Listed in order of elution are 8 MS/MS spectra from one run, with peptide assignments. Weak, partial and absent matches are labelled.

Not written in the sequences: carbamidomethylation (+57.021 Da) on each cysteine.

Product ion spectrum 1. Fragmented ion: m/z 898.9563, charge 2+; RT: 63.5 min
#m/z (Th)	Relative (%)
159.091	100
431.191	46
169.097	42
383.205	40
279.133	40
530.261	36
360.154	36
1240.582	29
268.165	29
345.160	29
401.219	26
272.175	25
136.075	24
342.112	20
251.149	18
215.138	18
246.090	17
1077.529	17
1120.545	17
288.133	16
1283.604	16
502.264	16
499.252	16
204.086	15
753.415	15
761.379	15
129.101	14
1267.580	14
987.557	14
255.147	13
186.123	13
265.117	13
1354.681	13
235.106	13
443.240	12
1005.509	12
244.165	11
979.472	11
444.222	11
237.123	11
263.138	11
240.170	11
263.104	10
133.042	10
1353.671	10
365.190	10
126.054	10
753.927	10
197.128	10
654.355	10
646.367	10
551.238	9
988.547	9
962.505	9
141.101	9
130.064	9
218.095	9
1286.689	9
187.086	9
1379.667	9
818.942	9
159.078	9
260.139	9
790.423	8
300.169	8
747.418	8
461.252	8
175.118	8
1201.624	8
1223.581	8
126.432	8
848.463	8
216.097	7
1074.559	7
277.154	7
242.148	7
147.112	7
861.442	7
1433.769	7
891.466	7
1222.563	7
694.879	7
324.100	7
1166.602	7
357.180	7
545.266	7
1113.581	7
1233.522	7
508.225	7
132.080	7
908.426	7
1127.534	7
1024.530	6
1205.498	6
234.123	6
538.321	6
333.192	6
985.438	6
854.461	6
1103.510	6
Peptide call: ITWLYDNTTGK[Carbamyl]QWK, probability 70%; else anything else, probability 30%
Annotation: y1-H2O at 129.101, imm Y at 136.075, y1 at 147.112, imm W at 159.091, b2-H2O at 197.128, b2 at 215.138, y2 at 333.192, b3-H2O at 383.205, b3 at 401.219, y3-H2O at 443.240, y3-NH3 at 444.222, y3 at 461.252, y6 at 790.423, y7 at 891.466, y8 at 1005.509, y9-NH3 at 1103.510, y9 at 1120.545, y10 at 1283.604, y11-NH3 at 1379.667

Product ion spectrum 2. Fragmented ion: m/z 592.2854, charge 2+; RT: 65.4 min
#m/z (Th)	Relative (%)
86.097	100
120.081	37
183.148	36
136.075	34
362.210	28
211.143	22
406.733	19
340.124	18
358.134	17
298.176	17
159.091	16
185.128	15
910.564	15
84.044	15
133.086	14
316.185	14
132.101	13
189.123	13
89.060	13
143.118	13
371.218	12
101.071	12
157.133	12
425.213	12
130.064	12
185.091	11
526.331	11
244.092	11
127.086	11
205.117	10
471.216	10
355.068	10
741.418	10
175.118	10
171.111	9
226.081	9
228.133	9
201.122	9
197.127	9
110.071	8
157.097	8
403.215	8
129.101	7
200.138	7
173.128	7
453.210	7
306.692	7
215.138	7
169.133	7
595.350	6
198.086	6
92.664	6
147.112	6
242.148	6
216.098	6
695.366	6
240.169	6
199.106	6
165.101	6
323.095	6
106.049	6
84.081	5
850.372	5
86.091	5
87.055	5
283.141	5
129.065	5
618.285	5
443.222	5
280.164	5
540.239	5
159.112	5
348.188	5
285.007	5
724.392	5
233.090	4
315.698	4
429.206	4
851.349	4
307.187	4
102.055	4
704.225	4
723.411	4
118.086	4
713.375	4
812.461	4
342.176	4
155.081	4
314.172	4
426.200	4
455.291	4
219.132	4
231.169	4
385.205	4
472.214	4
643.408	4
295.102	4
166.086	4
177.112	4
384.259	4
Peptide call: ENNIFYSPIS, probability 99%
PTMs: none
Backbone bonds with an ion: 8 of 9
Annotation: imm E-H2O at 84.044, imm L/I at 86.097, imm N at 87.055, a1 at 102.055, y1 at 106.049, imm F at 120.081, imm Y at 136.075, y2-H2O at 201.122, a2 at 216.098, y2 at 219.132, b2-H2O at 226.081, b2 at 244.092, y3-H2O at 298.176, y3 at 316.185, b3-H2O at 340.124, int NNI at 342.176, b3 at 358.134, y4-H2O at 385.205, y4 at 403.215, a4 at 443.222, b4-H2O at 453.210, b4 at 471.216, b5 at 618.285, b7-H2O at 850.372, b7-NH3 at 851.349

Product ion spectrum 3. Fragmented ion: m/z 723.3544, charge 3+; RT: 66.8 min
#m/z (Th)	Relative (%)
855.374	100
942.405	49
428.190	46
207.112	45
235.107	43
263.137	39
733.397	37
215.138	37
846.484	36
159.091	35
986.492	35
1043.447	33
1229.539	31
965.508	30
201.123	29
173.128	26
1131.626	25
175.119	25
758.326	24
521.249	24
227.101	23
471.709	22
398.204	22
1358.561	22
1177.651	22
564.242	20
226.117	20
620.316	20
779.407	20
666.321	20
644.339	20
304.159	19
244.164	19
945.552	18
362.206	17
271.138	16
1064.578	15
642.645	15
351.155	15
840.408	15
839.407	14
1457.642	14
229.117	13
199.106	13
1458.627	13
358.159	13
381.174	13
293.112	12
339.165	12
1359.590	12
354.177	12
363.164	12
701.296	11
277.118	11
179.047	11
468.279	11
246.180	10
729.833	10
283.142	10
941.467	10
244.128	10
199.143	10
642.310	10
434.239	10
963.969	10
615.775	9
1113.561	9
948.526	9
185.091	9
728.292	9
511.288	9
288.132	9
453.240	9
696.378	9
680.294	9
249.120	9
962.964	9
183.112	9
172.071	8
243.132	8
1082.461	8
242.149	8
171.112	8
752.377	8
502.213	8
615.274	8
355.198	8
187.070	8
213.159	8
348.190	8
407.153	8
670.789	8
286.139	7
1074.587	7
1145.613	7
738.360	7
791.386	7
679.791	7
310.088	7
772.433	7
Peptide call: [Carbamyl]-ISPEKLVEWTSPGHMEER, probability 55%; else ISPEK[Carbamyl]LVEWTSPGHMEER, probability 35%
Localization is not certain.
Protein match: Serpin B13 (SERPINB13, Q9UIV8)
Annotation, assuming the first: imm W at 159.091, y1 at 175.119, b2-H2O at 226.117, b2 at 244.128, int TSP at 286.139, y2 at 304.159, y5++ at 351.155, int PEK at 355.198, y7++ at 428.190, int PEKL at 468.279, y8++ at 471.709, y4 at 564.242, y10++ at 615.274, y10++ isotope at 615.775, y16+++ at 642.310, y16+++ isotope at 642.645, y11-H2O++ at 670.789, y11++ at 679.791, y11++ isotope at 680.294, y5 at 701.296, y6 at 758.326, y7 at 855.374, y8 at 942.405, y16++ at 962.964, y9 at 1043.447, y10 at 1229.539, y11 at 1358.561, y12 at 1457.642

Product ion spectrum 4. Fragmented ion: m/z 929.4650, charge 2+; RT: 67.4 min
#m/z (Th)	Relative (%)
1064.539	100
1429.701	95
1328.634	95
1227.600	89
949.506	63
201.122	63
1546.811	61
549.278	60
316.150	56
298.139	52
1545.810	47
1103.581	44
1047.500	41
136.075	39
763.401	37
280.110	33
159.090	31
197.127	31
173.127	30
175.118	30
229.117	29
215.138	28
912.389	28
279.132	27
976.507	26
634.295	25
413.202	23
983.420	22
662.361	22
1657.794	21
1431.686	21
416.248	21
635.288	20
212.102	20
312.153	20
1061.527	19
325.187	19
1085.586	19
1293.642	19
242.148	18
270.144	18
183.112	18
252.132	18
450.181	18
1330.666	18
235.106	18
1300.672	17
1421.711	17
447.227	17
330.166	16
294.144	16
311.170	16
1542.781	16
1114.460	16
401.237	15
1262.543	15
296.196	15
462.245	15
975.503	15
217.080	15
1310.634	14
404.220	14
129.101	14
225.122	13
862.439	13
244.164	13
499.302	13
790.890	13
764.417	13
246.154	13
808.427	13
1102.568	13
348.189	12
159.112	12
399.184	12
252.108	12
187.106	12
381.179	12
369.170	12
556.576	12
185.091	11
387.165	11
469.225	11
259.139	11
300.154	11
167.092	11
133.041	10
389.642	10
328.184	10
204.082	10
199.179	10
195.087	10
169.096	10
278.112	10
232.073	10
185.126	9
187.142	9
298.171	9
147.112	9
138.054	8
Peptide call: VTDLTTYDSVTISWTR, probability 99%
PTMs: none
Backbone bonds with an ion: 12 of 15
Annotation: imm Y at 136.075, imm W at 159.090, int SV-CO at 159.112, int SV-H2O at 169.096, a2 at 173.127, y1 at 175.118, b2-H2O at 183.112, int SV at 187.106, int LT-CO at 187.142, int LT-H2O at 197.127, b2 at 201.122, int LT at 215.138, int TD at 217.080, int DL at 229.117, y2-NH3 at 259.139, b3-H2O at 298.139, int TDL-H2O at 312.153, b3 at 316.150, int TDL at 330.166, int SVTI at 401.237, y3 at 462.245, y4 at 549.278, y5 at 662.361, y6 at 763.401, y8 at 949.506, y9-NH3 at 1047.500, y9 at 1064.539, y10 at 1227.600, y11-H2O at 1310.634, y11 at 1328.634, y12 at 1429.701, y13 at 1542.781, y14 at 1657.794

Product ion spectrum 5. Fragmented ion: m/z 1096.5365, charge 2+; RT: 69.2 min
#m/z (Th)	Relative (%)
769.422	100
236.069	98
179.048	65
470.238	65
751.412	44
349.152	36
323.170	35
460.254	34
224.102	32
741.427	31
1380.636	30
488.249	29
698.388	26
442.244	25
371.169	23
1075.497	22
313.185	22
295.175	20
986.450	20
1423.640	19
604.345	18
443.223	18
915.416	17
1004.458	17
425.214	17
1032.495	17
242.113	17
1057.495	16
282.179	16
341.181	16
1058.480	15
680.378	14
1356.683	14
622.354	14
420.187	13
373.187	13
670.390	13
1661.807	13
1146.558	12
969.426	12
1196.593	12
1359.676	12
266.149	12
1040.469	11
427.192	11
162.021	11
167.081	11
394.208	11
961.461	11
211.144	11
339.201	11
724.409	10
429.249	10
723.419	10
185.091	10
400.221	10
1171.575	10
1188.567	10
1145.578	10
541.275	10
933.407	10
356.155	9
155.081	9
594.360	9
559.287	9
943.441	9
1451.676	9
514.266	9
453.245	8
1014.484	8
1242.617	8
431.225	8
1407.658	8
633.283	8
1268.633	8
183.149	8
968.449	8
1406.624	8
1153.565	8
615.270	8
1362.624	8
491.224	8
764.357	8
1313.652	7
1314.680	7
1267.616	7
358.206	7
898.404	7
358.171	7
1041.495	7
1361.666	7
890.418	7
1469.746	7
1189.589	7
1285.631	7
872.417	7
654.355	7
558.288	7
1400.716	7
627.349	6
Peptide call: GPSVFPLAPCSRSTSESTAALG, probability 90%
PTMs: only the fixed ones
Backbone bonds with an ion: 6 of 21
Annotation: b2 at 155.081, b3-H2O at 224.102, b3 at 242.113, int PLA at 282.179, y4-H2O at 313.185, b4-H2O at 323.170, b4 at 341.181, int FPLA at 429.249, int PSVF at 431.225, a5 at 460.254, b5-H2O at 470.238, b5 at 488.249, a7 at 670.390, b7-H2O at 680.378, b7 at 698.388, a8 at 741.427, b8-H2O at 751.412, b15-NH3++ at 764.357, b8 at 769.422, y14-NH3 at 1406.624, y14 at 1423.640

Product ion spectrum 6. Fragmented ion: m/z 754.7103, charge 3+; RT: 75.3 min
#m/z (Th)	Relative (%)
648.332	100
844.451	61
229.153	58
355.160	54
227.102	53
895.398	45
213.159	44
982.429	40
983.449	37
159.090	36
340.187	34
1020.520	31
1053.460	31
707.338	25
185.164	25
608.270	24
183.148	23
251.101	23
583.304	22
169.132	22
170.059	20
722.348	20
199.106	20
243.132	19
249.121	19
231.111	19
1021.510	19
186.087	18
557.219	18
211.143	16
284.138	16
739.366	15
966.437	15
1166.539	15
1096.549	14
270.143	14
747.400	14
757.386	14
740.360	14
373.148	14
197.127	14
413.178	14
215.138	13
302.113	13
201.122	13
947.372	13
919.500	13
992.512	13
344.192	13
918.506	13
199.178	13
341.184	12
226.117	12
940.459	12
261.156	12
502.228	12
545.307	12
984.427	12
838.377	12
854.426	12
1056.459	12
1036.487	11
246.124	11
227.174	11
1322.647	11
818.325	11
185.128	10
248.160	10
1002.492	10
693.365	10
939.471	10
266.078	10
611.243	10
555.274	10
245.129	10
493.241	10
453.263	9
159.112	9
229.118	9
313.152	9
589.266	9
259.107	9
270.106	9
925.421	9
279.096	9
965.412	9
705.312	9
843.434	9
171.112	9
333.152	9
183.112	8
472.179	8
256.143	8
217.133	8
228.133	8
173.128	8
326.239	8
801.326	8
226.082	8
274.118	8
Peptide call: GQTEGK[Carbamyl]IPELLASGMVDNMTK, probability 80%; else anything else, probability 20%
Annotation: b2 at 186.087, y2 at 248.160, b3-NH3 at 270.106, y4 at 493.241, y5 at 608.270, y6 at 707.338, b7-H2O at 739.366, b7-NH3 at 740.360, b7 at 757.386, y7 at 838.377, b8 at 854.426, y8 at 895.398, y9-NH3 at 965.412, b9-NH3 at 966.437, y9 at 982.429, y10 at 1053.460, b10 at 1096.549, y11 at 1166.539

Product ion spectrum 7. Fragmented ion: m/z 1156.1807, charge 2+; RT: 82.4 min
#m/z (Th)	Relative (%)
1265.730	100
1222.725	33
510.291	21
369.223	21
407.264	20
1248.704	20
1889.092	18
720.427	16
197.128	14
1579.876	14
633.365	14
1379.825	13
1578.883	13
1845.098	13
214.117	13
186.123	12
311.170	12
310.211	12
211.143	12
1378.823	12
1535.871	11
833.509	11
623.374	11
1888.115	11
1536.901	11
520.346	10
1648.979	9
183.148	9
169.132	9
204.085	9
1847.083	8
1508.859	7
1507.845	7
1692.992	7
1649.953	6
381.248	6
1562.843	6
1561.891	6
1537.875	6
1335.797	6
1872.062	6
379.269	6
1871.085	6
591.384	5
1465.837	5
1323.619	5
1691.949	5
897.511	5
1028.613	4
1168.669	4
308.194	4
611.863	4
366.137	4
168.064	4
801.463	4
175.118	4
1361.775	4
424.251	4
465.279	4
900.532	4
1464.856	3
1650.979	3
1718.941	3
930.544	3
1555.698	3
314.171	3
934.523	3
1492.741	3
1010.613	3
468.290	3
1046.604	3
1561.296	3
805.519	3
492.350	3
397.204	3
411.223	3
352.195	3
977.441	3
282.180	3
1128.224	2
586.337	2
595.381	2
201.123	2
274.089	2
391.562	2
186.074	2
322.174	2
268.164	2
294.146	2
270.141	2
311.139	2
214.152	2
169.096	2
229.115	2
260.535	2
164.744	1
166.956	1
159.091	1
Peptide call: NVPLPVIAELPPK[Carbamyl]VSVFVPPR, probability 85%; else anything else, probability 15%
PTMs: carbamylation on K13
Backbone bonds with an ion: 14 of 20
Annotation: int VP-CO at 169.132, y1 at 175.118, int PL-CO at 183.148, a2 at 186.123, int VP at 197.128, int PL at 211.143, b2 at 214.117, b3-NH3 at 294.146, int PLP at 308.194, int VPL at 310.211, b3 at 311.170, int IAE at 314.171, y3-NH3 at 352.195, y3 at 369.223, int PVIA at 381.248, int VPLP at 407.264, int AELP at 411.223, b4 at 424.251, int PPK[Carbamyl]V at 465.279, y4 at 468.290, int PVIAE at 510.291, int PLPVI at 520.346, int PLPVIA at 591.384, int PVIAEL at 623.374, y11++ at 633.365, y7 at 801.463, y8 at 900.532, b10-H2O at 1028.613, b10 at 1046.604, y10 at 1168.669, b12-H2O at 1222.725, y11-NH3 at 1248.704, y11 at 1265.730, y12-NH3 at 1361.775, y12 at 1378.823, y12 isotope at 1379.825, y13 at 1507.845, y13 isotope at 1508.859, y14-NH3 at 1561.891, y14 at 1578.883, y14 isotope at 1579.876, y15 at 1691.949, y17-NH3 at 1871.085, y17 at 1888.115

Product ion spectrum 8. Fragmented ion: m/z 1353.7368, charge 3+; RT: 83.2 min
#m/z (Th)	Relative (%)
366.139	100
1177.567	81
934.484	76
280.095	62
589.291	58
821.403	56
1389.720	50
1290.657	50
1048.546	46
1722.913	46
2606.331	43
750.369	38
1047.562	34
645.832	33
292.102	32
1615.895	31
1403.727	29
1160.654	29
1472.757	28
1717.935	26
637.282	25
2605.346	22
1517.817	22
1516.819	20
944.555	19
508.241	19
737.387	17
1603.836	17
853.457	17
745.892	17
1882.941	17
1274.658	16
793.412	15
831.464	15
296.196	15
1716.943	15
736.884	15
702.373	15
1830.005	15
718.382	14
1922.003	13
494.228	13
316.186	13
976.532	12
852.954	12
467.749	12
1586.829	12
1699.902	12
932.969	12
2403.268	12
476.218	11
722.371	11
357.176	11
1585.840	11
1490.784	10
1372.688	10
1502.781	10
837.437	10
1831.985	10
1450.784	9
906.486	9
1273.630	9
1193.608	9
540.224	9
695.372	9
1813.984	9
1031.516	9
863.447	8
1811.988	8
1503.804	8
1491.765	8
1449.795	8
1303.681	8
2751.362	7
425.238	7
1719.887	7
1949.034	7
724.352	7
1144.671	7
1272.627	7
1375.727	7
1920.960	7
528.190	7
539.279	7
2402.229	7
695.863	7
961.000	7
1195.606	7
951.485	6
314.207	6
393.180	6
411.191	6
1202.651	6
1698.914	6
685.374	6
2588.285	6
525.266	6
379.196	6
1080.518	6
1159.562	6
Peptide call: ATVAVYLESLQDTKITLIIN[Deamidated]WLQEALSSASLAHMKAK selected as M+1, probability 20%; else ATVAVYLESLQDTKITLIINWLQEALSSASLAHMKAK selected as M+2, probability 10%; else ATVAVYLESLQDTKITLIINWLQ[Deamidated]EALSSASLAHMKAK selected as M+1, probability 10%; else anything else, probability 60%
Deamidation and a 13C precursor both add about 1 Da.
Annotation, assuming the first: y6 at 685.374, y14++ at 722.371, a9 at 906.486, b9 at 934.484, b10 at 1047.562, b12-H2O at 1272.627, b12-NH3 at 1273.630, b12 at 1290.657, b14-NH3 at 1502.781, b32++ at 1722.913, b17-NH3 at 1830.005

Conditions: Derived from Homo sapiens. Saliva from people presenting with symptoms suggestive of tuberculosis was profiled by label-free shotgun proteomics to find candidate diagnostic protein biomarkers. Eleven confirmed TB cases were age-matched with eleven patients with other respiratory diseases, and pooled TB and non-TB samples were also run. Sample details: material: saliva. Protein cleavage by trypsin. Mass spectrometer Q Exactive, fragmentation HCD.